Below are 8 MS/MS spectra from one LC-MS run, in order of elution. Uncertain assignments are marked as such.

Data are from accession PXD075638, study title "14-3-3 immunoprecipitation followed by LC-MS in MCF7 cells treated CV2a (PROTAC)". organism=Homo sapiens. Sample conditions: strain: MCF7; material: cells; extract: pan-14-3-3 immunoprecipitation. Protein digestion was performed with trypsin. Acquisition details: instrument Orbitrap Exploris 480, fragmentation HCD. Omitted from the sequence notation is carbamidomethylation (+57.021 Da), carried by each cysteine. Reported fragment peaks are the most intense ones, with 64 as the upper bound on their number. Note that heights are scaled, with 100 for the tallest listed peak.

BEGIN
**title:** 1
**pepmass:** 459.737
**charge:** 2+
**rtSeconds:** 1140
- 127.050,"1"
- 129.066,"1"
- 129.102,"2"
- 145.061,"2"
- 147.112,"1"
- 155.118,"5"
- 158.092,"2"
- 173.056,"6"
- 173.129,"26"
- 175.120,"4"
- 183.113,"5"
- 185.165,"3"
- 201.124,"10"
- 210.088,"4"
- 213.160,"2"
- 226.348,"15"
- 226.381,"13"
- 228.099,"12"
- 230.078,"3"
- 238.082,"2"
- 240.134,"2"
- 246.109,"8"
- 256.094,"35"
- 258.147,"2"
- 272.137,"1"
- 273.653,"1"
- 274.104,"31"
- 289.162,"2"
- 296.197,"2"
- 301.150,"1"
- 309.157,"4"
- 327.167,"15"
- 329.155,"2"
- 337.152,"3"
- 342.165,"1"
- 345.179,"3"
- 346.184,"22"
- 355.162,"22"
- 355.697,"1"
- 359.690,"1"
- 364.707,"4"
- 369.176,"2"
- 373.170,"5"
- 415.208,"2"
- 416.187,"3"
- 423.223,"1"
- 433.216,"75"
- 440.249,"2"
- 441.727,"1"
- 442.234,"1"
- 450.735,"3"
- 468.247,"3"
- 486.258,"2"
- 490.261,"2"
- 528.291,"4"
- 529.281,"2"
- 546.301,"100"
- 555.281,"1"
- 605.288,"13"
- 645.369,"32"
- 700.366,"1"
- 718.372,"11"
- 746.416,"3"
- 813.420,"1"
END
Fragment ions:
a_2 145.061
y_1-NH3 158.092
b_2 173.056
internal TV-CO 173.129
y_1 175.120
internal TV-H2O 183.113
internal VL-CO 185.165
internal TV 201.124
internal VL 213.160
internal GTV-H2O 240.134
a_3 246.109
b_3-H2O 256.094
internal GTV 258.147
y_3-NH3 272.137
y_6 2+ 273.653
b_3 274.104
y_3 289.162
y_4-NH3 329.155
a_4 345.179
y_4 346.184
b_4-H2O 355.162
y_8-H2O 2+ 364.707
b_4 373.170
y_5-H2O 415.208
y_5-NH3 416.187
y_5 433.216
parent-H2O 2+ 450.735
b_5-H2O 468.247
b_5 486.258
y_6-H2O 528.291
y_6 546.301
b_6-H2O 555.281
y_7 645.369
y_8 746.416
Best candidate: DGTVLSGGGR [0.98]
Elemental formula: C36H63N13O15; Protein match: Echinoderm microtubule-associated protein-like 3 (EML3, Q32P44); Residues whose order the peaks leave open: D1-G2

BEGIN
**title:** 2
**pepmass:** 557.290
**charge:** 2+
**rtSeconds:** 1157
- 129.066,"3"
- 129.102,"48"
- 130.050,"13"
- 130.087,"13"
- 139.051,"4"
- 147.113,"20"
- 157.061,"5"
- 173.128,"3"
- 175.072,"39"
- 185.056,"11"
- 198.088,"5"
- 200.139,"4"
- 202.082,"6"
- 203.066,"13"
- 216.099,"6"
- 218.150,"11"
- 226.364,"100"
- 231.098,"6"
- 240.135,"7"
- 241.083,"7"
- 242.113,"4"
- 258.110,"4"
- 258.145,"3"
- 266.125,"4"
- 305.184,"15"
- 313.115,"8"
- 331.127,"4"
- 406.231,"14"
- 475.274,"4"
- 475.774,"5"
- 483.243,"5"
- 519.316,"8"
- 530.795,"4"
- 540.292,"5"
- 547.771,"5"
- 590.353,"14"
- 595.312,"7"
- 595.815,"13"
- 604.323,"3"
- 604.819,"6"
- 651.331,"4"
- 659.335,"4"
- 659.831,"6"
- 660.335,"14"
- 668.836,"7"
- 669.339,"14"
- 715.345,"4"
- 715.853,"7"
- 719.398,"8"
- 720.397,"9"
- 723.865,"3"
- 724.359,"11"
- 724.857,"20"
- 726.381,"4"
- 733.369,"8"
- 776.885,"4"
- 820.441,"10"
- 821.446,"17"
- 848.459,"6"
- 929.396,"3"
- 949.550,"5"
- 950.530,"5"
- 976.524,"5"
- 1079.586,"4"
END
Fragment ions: -
Best candidate: unknown
Some peaks fit a peptide that may have been co-isolated: DSQEEEKTEALTSAK, charge 3, m/z 555.93; its peaks: y_1 147.113, b_2 203.066, y_2 218.150, y_3 305.184, b_3 331.127, y_4 406.231, y_5 519.316, y_6 590.353, y_7 719.398, y_8 820.441

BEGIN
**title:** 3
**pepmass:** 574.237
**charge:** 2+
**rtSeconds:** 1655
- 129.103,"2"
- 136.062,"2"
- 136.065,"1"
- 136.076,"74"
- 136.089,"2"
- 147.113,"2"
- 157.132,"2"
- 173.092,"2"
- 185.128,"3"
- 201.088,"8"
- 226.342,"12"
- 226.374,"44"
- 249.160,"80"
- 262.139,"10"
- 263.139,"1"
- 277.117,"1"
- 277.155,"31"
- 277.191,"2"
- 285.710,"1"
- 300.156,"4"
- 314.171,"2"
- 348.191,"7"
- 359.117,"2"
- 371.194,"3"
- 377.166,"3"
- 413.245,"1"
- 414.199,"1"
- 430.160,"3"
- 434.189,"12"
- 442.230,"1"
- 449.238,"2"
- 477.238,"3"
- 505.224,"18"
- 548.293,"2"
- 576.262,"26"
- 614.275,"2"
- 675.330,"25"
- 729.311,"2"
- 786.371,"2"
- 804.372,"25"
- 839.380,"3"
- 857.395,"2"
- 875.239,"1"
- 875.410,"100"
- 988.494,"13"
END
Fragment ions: -
Best candidate: not identified

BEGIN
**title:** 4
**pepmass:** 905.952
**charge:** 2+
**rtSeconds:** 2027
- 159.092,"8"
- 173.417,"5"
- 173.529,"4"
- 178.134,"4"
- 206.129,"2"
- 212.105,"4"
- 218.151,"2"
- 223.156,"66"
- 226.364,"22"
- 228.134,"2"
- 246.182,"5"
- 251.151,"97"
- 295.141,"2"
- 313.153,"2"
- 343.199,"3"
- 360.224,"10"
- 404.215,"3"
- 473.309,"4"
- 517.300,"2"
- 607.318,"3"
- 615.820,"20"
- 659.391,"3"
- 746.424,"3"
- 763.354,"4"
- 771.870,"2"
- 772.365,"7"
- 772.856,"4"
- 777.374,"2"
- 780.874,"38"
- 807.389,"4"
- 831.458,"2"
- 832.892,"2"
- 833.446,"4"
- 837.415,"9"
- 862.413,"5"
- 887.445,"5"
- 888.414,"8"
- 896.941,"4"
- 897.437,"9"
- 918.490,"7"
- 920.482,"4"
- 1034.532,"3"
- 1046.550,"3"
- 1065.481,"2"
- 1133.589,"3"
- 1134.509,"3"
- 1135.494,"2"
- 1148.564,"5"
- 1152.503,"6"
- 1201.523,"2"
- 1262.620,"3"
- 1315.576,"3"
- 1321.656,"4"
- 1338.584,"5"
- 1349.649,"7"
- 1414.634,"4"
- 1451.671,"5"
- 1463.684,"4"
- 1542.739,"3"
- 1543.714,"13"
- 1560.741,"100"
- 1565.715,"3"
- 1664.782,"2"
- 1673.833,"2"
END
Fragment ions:
Imm-W 159.092
internal PN 212.105
a_2 223.156
internal LN 228.134
y_2 246.182
b_2 251.151
y_3-NH3 343.199
y_3 360.224
y_4 473.309
y_5 659.391
y_6 746.424
y_14-H2O 2+ 771.870
y_14-NH3 2+ 772.365
b_7 777.374
y_14 2+ 780.874
b_15 2+ 832.892
y_7 833.446
y_15 2+ 837.415
parent-H2O 2+ 896.941
parent-NH3 2+ 897.437
y_8 920.482
y_9 1034.532
b_10 1065.481
b_11-H2O 1134.509
b_11-NH3 1135.494
y_10 1148.564
b_11 1152.503
y_11 1262.620
b_12 1338.584
y_12 1349.649
b_13 1451.671
y_13 1463.684
y_14-H2O 1542.739
y_14-NH3 1543.714
y_14 1560.741
b_14 1565.715
b_15 1664.782
y_15 1673.833
Best candidate: HLPNSNNNSSSWLNVK [0.90]
Elemental formula: C77H119N25O26; Protein match: Pleckstrin homology domain-containing family G member 3 (PLEKHG3, A1L390); Residues whose order the peaks leave open: none

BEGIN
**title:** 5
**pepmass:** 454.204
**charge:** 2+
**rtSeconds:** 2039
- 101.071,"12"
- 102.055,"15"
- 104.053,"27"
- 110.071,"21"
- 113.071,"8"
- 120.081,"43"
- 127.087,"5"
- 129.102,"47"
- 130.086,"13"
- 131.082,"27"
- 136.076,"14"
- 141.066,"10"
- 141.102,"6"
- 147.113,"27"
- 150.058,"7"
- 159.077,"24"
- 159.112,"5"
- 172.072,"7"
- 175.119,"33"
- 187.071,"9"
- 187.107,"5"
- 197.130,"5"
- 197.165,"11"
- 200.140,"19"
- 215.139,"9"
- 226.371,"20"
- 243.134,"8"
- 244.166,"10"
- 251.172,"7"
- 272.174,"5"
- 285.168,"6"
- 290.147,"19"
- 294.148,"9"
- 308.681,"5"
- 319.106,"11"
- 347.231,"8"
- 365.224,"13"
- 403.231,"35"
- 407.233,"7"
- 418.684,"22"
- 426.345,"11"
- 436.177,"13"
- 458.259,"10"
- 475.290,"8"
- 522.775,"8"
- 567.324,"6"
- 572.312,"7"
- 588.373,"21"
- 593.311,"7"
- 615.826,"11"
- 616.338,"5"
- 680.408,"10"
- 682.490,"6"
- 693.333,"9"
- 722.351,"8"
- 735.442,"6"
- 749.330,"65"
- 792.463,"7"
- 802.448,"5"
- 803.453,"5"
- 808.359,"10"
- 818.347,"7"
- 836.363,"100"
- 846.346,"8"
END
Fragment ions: -
Best candidate: unknown

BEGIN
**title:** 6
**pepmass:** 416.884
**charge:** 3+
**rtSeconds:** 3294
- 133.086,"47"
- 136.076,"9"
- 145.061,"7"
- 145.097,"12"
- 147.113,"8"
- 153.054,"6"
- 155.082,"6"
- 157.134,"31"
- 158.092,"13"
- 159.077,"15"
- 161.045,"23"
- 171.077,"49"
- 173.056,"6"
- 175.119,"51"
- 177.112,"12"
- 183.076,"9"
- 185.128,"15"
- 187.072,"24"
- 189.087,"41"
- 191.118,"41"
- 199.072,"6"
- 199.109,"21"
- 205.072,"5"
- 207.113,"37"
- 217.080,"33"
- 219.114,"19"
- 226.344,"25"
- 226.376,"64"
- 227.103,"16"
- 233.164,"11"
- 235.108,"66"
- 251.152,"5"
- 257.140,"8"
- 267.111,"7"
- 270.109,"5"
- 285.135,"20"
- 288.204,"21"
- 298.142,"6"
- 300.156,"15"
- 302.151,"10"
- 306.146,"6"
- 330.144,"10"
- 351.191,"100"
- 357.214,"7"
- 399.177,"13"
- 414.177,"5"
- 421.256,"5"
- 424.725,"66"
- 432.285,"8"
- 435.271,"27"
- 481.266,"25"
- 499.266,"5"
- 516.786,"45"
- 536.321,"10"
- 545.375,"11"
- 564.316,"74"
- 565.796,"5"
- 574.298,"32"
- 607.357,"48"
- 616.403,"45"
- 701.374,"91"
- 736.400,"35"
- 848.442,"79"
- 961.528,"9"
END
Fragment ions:
internal AL-CO 157.134
y_1-NH3 158.092
internal DA-CO 159.077
y_1 175.119
internal AL 185.128
internal DA 187.072
a_2 189.087
b_2-H2O 199.072
b_2 217.080
internal FH-CO 257.140
internal HE 267.111
b_3-H2O 270.109
internal FH 285.135
y_2 288.204
internal DAL 300.156
y_5 2+ 351.191
internal FHE 414.177
y_6 2+ 424.725
y_3 435.271
y_7 2+ 481.266
y_8 2+ 516.786
y_4 564.316
y_9 2+ 574.298
y_5 701.374
y_6 848.442
y_7 961.528
Best candidate: TDALFHEFLR [0.99]
Elemental formula: C58H85N15O16; Protein match: Voltage-dependent calcium channel beta subunit-associated regulatory protein (CBARP, Q8N350); Residues whose order the peaks leave open: none

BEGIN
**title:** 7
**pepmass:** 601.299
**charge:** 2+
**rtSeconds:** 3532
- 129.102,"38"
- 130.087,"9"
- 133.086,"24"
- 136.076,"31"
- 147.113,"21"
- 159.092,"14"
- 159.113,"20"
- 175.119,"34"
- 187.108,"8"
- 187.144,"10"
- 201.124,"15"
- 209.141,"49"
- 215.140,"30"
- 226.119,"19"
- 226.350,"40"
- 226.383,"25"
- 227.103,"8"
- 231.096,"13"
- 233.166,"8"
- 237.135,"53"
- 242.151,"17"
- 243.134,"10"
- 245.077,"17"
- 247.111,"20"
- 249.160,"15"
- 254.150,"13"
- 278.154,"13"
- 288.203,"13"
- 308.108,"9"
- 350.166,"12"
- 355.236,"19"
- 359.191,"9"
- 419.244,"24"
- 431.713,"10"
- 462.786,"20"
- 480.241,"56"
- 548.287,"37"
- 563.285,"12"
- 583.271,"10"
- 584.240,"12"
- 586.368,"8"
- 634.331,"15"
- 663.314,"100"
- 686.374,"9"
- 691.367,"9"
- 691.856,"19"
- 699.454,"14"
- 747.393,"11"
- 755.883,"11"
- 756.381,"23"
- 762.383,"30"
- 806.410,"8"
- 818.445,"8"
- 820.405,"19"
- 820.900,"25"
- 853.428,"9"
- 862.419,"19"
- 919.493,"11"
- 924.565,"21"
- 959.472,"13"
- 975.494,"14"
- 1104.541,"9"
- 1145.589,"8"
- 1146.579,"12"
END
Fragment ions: -
Best candidate: unidentified

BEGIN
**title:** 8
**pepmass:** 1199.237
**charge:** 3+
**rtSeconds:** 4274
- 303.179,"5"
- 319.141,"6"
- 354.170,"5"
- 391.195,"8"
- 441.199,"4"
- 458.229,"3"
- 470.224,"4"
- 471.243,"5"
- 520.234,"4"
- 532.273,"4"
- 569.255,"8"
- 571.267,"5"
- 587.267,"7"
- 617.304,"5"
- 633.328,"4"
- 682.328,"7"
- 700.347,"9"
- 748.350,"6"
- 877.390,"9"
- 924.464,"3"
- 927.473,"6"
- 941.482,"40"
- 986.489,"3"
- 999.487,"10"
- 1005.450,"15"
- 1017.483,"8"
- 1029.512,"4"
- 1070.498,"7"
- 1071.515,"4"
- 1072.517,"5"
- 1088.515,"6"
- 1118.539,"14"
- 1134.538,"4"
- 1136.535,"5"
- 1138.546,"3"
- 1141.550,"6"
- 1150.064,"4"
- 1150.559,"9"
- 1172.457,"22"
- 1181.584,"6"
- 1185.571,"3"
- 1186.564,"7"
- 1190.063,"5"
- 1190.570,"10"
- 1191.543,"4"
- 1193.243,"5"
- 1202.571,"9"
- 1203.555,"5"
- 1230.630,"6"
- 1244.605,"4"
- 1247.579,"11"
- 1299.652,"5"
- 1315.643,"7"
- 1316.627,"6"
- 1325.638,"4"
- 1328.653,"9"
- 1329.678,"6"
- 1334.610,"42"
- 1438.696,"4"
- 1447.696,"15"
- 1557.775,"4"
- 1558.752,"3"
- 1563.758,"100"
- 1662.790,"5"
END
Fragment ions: -
Best candidate: unassigned